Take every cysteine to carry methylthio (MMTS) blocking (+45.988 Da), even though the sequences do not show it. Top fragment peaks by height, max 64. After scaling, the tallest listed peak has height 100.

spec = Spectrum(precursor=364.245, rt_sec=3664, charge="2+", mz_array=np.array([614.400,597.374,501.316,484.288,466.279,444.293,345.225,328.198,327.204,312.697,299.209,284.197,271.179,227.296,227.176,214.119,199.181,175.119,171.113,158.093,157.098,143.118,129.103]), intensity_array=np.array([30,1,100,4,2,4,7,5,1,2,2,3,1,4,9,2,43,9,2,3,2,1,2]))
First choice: LLGVGLR (confidence 99%)
Modifications: none
Backbone bonds with an ion: 5 of 6
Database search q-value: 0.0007
Protein match: Fatty-acid-binding protein 1 (FAP1, Q9M1X2)
Organism: Arabidopsis thaliana
Observed mass: 726.475 Da
Residues whose order the peaks leave open: G5-L6
Interpreted peaks: 129.10 int. GV-CO, 143.12 int. LG-CO, 157.10 int. GV, 158.09 y1-NH3, 171.11 int. LG, 175.12 y1, 199.18 a2, 214.12 int. GVG, 227.18 b2, 271.18 y2-NH3, 284.20 b3, 327.20 int. LGVG, 328.20 y3-NH3, 345.23 y3, 444.29 y4, 484.29 y5-NH3, 501.32 y5, 597.37 y6-NH3, 614.40 y6

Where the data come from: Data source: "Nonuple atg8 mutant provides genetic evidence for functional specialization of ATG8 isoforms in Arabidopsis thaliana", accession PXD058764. Source species: Arabidopsis thaliana. Conditions of this sample: strain: Col-0; material: seedlings, 7-day-old; extract: streptavidin pull-down of biotinylated proteins, on-bead trypsin digest. For digestion, trypsin was used. Acquisition: HCD on Orbitrap Exploris 480.